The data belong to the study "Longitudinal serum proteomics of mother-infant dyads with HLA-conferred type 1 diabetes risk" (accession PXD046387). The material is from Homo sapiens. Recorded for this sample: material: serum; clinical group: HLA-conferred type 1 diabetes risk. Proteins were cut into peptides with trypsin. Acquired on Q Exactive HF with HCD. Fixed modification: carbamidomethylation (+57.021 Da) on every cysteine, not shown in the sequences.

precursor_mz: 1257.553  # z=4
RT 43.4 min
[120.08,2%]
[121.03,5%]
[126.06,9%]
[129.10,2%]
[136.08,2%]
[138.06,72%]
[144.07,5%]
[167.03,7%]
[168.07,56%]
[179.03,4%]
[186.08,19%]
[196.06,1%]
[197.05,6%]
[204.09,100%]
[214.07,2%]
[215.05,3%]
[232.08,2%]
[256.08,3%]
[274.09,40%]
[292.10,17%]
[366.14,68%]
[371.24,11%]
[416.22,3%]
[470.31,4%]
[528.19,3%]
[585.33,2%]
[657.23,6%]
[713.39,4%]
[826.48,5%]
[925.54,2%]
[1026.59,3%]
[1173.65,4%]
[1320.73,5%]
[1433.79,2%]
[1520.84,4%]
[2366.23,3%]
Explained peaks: no ion series assigned
Peptide candidates: unidentified